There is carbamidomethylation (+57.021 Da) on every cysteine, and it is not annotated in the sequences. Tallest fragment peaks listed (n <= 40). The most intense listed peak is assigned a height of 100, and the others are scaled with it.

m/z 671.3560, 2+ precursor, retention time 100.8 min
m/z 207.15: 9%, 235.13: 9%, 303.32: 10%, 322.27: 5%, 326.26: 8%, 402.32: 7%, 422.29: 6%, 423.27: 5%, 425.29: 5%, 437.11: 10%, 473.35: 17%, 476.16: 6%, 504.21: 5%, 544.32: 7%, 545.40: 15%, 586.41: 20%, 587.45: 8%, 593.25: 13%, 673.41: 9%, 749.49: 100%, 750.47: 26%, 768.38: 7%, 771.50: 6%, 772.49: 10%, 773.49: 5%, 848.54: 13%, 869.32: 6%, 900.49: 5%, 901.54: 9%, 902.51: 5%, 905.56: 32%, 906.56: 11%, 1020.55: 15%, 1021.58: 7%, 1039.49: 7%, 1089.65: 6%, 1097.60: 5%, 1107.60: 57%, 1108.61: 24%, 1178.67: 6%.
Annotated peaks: [(207.15, "a2+"), (235.13, "b2+"), (303.32, "y3+"), (322.27, "b3+"), (402.32, "y4+"), (437.11, "b4+"), (473.35, "y5+"), (476.16, "b5-H2O+"), (545.40, "y11-H2O++"), (586.41, "y6+"), (587.45, "y6+ M+1"), (593.25, "b6+"), (749.49, "y7+"), (750.47, "y7+ M+1"), (848.54, "y8+"), (869.32, "b8+"), (905.56, "y9+"), (906.56, "y9+ M+1"), (1020.55, "y10+"), (1039.49, "b10+"), (1089.65, "y11-H2O+"), (1107.60, "y11+"), (1108.61, "y11+ M+1"), (1178.67, "y12+")]
Best hit: YASDGVYLAVGVK (near certain, 99%)
Theoretical neutral mass: 1340.6976 Da
Bonds covered: 10 of 12
From protein: Cyclic nucleotide-binding domain-containing protein (B9G79_02585, A0A1Z3N4Y6)
Residues: 382-394

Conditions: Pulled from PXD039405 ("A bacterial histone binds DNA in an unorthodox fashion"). Sample conditions: organism: Bdellovibrio bacteriovorus; material: cells; extract: sucrose gradient top fraction (soluble cytosolic proteins); method: LTQ Orbitrap Velos, CID, 120 min stepped gradient. Cleavage enzyme: trypsin. Fragmentation | CID. The fragment scans are low resolution (about ±0.5 m/z).